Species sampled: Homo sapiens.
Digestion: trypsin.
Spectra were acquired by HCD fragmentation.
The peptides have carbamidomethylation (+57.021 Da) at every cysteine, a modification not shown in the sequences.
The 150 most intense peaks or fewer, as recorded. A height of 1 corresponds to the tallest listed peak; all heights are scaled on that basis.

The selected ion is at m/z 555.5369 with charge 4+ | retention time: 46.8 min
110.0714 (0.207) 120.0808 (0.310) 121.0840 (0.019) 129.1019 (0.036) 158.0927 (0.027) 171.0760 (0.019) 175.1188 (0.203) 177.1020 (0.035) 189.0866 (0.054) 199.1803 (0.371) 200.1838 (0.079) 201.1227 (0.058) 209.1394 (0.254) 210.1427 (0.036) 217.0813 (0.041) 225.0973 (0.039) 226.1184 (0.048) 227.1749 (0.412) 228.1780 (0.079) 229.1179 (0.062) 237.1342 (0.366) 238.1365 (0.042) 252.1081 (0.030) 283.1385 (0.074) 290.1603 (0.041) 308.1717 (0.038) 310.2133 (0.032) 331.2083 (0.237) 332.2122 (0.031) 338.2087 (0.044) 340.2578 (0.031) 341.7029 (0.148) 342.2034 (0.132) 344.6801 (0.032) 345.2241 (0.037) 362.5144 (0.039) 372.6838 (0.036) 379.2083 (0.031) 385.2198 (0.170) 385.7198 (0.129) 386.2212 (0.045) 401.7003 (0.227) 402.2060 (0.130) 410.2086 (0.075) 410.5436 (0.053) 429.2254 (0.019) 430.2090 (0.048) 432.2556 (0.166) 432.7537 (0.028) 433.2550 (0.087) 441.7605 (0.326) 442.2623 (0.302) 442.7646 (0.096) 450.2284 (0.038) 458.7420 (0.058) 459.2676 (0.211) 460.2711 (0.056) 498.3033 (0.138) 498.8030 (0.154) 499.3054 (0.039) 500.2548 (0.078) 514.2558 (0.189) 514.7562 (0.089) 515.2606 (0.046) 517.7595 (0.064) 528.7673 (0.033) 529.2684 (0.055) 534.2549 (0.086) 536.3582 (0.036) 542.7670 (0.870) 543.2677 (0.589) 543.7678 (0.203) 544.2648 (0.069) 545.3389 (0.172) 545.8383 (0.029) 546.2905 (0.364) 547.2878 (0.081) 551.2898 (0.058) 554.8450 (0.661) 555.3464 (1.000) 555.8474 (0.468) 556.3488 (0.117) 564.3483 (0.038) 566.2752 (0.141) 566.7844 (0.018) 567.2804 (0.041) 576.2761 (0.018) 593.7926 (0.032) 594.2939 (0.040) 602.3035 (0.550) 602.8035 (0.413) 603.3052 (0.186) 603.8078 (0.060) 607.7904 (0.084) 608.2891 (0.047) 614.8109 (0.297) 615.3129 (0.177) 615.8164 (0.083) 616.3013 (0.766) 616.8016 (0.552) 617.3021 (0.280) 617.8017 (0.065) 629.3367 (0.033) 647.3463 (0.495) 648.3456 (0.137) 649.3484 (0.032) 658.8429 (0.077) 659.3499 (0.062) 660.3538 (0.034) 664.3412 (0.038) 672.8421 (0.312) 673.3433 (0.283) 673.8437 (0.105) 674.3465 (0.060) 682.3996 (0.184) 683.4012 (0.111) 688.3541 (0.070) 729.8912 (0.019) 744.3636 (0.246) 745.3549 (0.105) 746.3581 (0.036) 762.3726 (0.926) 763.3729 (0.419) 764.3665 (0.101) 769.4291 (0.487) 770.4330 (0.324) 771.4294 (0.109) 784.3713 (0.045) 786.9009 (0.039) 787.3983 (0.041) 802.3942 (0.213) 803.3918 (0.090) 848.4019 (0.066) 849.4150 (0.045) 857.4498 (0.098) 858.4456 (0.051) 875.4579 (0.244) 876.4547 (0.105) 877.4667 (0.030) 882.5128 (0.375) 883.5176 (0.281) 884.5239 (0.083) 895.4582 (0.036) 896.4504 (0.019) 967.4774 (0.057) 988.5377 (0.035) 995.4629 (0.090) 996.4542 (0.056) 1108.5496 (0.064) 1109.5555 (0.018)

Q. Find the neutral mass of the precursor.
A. The expression (m/z − 1.00728) × 4 evaluates to 2218.118 Da.

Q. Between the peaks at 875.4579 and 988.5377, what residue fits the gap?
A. Gap 113.0798: leucine or isoleucine (L/I), residue mass 113.0841.

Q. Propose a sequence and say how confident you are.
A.
  HVAATAHNPQGFLIDTSQGVR: 0.99

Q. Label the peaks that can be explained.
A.
y_7: 762.3726
b_11^2+: 542.7670
b_12^2+: 616.3013
b_11^2+ M+1: 543.2677
b_12^2+ M+1: 616.8016
y_6: 647.3463
y_7 M+1: 763.3729
internal-LI: 227.1749
internal-LI-CO: 199.1803
b_2: 237.1342
b_13^2+: 672.8421
F immonium: 120.0808
b_13^2+ M+1: 673.3433
b_12^2+ M+2: 617.3021
a_2: 209.1394
y_7-H2O: 744.3636
y_8: 875.4579
y_3: 331.2083
b_8^2+: 401.7003
b_8: 802.3942
y_4: 459.2676
H immonium: 110.0714
y_1: 175.1188
b_11^2+ M+2: 543.7678
b_10^2+: 514.2558
y_6 M+1: 648.3456
internal-LID: 342.2034
b_8^2+ M+1: 402.2060
y_8 M+1: 876.4547
b_13^2+ M+2: 673.8437
y_8-H2O: 857.4498
b_8 M+1: 803.3918
b_10^2+ M+1: 514.7562
b_11-NH3^2+: 534.2549
b_12-NH3^2+: 607.7904
internal-LI-CO M+1: 200.1838
internal-LI M+1: 228.1780
internal-PQG: 283.1385
b_7: 688.3541
b_11^2+ M+3: 544.2648
b_12^2+ M+3: 617.8017
internal-ID: 229.1179
b_13^2+ M+3: 674.3465
internal-ID-CO: 201.1227
b_6: 551.2898
y_4 M+1: 460.2711
y_5-NH3: 529.2684
internal-TS: 189.0866
y_8-H2O M+1: 858.4456
internal-PQGF: 430.2090
internal-PQ: 226.1184
b_12-NH3^2+ M+1: 608.2891
b_10^2+ M+2: 515.2606
b_2 M+1: 238.1365
internal-DT: 217.0813
b_3-H2O: 290.1603
b_15^2+ M+1: 787.3983
b_15^2+: 786.9009
b_9^2+: 450.2284
b_3: 308.1717
y_7-H2O^2+: 372.6838
a_2 M+1: 210.1427
y_9: 988.5377
a_7: 660.3538
y_6-H2O: 629.3367
b_7^2+: 344.6801
y_6 M+2: 649.3484
b_4: 379.2083
y_3 M+1: 332.2122
internal-HN: 252.1081
y_1-NH3: 158.0927
F immonium M+1: 121.0840
internal-TS-H2O: 171.0760
y_8-H2O^2+: 429.2254